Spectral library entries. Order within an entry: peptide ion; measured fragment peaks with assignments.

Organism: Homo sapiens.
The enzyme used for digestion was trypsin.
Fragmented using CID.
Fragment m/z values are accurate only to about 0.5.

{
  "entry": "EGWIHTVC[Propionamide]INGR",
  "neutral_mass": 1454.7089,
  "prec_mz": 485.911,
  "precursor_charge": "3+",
  "mzs": [147.13, 230.16, 232.24, 239.28, 308.68, 310.38, 317.45, 318.28, 339.56, 346.37, 347.48, 353.56, 354.65, 355.35, 366.77, 367.56, 373.43, 380.57, 381.58, 389.51, 390.36, 393.21, 394.45, 395.42, 396.58, 397.70, 403.47, 404.44, 412.57, 413.45, 417.56, 418.47, 421.43, 423.51, 424.22, 438.08, 439.39, 440.40, 441.40, 442.54, 449.20, 450.39, 454.11, 455.08, 456.24, 457.24, 458.48, 459.43, 460.42, 461.42, 464.09, 465.31, 466.43, 467.43, 468.38, 469.33, 471.57, 472.67, 474.33, 475.96, 477.01, 477.88, 490.61, 494.53, 513.37, 532.99, 533.96, 542.55, 546.99, 547.94, 582.32, 601.10, 602.29, 604.02, 605.34, 616.43, 619.39, 620.53, 633.47, 634.47, 635.55, 636.69, 637.51, 655.97, 657.33, 658.05, 688.51, 706.43, 707.49, 732.58, 787.64, 805.61, 806.61, 807.53, 823.74, 833.65, 874.65, 875.70, 979.59, 980.64],
  "intensities": [2, 2, 4, 1, 2, 3, 51, 3, 1, 22, 4, 2, 2, 4, 2, 4, 2, 7, 2, 61, 6, 2, 21, 1, 3, 2, 100, 6, 4, 2, 3, 2, 1, 2, 11, 19, 4, 6, 2, 2, 2, 2, 2, 2, 1, 2, 2, 32, 8, 1, 1, 2, 4, 11, 17, 6, 1, 2, 40, 7, 32, 4, 2, 7, 2, 4, 2, 13, 9, 2, 1, 4, 1, 4, 2, 1, 2, 2, 85, 24, 11, 2, 3, 2, 2, 1, 2, 5, 3, 3, 2, 32, 15, 4, 1, 1, 2, 2, 5, 3],
  "assignment": ["", "", "y2", "", "", "", "y5²⁺", "", "", "y3", "", "", "", "b3-H2O", "", "", "b3", "", "", "", "", "", "", "", "", "", "b7-H2O²⁺", "", "b7²⁺", "", "y7²⁺", "", "", "", "y10³⁺", "", "", "", "", "", "", "", "", "", "", "", "", "y4", "y4 isotope", "", "", "", "", "", "b4-H2O", "b4-H2O isotope", "", "", "", "", "y8-H2O²⁺", "", "", "", "", "", "", "y9²⁺", "b9-H2O²⁺", "", "", "", "", "", "", "", "", "", "y5", "y5 isotope", "", "", "", "", "", "", "", "", "", "y6", "", "", "", "", "", "", "", "", "", ""]
}
P(correct): 90%